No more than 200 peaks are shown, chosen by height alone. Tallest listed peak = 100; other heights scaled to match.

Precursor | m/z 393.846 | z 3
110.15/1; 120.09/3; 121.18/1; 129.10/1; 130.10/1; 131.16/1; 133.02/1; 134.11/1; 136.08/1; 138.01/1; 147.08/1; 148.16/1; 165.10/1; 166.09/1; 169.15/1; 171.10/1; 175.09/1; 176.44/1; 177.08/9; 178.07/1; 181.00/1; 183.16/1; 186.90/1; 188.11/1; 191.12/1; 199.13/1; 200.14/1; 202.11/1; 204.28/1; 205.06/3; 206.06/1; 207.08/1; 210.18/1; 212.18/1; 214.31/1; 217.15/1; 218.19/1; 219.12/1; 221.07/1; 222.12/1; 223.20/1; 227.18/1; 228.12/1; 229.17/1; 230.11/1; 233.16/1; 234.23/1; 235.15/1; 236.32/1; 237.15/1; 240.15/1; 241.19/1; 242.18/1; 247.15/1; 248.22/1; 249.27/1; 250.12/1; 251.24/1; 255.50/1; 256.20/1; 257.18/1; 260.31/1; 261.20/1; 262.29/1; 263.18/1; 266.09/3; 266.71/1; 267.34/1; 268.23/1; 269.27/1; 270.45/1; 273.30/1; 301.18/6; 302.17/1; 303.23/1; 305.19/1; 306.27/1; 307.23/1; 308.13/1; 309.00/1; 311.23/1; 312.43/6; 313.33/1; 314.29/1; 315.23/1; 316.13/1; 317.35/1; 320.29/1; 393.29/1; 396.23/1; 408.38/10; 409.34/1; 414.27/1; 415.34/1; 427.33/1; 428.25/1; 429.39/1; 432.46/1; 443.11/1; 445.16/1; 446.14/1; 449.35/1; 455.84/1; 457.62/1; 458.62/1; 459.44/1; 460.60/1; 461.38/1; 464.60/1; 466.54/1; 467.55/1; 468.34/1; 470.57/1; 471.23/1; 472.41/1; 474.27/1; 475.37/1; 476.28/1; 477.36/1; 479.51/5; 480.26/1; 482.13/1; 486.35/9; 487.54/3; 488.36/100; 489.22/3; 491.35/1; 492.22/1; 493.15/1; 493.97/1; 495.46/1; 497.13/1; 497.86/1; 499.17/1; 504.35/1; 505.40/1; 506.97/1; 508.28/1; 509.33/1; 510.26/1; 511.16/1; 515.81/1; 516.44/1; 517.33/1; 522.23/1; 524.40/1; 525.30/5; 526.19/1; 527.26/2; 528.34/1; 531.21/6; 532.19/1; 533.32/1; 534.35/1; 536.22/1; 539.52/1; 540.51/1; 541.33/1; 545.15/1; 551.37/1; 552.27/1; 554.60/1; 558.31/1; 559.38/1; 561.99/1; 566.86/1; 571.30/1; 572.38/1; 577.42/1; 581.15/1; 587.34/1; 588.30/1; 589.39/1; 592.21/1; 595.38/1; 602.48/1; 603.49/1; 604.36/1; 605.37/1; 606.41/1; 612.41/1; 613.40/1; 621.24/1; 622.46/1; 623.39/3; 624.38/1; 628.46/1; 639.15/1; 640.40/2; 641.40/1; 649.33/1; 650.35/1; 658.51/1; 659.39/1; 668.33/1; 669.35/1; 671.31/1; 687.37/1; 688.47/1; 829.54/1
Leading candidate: GFC(+57.02)FHPESAK
Reliability: 0.99
Not ruled out: none close
Mods: carbamidomethylation on C3
Chemical formula: C53H74N14O15S
Explained intensity: 56%
Cleavages seen: 3 of 9
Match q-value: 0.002
Precursor neutral mass: 1178.516 Da
Residues whose order the peaks leave open: G1-F2, F4-H5, P6-K10
Fragment annotation: 488.36 -> y8++, 408.38 -> y7++, 177.08 -> a2, 531.21 -> y5, 120.09 -> immonium F, 205.06 -> b2, 266.09 -> y5++, 532.19 -> y5 M+1

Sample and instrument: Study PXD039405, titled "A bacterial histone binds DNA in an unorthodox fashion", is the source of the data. Recorded for this sample: organism: Bdellovibrio bacteriovorus; material: cells; extract: sucrose gradient top fraction (soluble cytosolic proteins); method: LTQ Orbitrap Velos, CID, 120 min stepped gradient. Protein cleavage by trypsin. Fragmentation used: CID. Fragment m/z values are accurate only to about 0.5.